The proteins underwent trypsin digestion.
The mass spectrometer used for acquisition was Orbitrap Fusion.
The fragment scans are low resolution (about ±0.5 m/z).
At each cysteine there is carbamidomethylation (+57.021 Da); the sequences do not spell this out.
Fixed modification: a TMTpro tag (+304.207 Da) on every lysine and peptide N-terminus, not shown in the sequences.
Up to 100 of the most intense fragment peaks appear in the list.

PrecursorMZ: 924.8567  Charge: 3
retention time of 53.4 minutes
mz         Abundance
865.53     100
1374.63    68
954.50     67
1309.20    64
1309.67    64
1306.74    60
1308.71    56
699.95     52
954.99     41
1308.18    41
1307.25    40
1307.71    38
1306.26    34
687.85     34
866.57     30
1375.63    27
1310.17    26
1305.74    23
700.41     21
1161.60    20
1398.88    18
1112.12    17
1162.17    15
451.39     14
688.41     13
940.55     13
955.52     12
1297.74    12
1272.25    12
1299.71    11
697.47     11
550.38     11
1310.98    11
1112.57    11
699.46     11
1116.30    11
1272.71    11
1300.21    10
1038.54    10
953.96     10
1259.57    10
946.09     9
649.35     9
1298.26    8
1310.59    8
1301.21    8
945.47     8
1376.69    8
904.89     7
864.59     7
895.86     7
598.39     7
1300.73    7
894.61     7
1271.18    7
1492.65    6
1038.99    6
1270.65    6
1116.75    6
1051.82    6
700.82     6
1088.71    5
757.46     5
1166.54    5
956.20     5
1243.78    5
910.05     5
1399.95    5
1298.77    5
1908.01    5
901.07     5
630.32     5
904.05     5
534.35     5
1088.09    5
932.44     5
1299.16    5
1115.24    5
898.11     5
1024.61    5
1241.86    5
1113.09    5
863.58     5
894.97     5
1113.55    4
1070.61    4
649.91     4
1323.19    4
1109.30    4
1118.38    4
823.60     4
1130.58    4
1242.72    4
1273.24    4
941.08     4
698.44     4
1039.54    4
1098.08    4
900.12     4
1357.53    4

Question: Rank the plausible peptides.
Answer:
1. HRPQCFEDTKPAFVK, 0.99

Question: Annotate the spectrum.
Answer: 451.39 is y1+ | 550.38 is y2+ | 598.39 is b2+ | 630.32 is b7++ | 649.35 is y6++ | 687.85 is b8++ | 697.47 is y3+ | 698.44 is y3+ isotope | 699.95 is y7++ | 757.46 is y8++ | 823.60 is b4+ | 865.53 is y5+ | 866.57 is y5+ isotope | 895.86 is y10++ | 945.47 is b10-H2O++ | 954.50 is b10++ | 1038.54 is b12++ | 1088.09 is y13++ | 1112.12 is b13++ | 1130.58 is b6+ | 1161.60 is b14++ | 1259.57 is b7+ | 1297.74 is y6+ | 1374.63 is b8+ | 1375.63 is b8+ isotope | 1398.88 is y7+ | 1399.95 is y7+ isotope | 1908.01 is b10+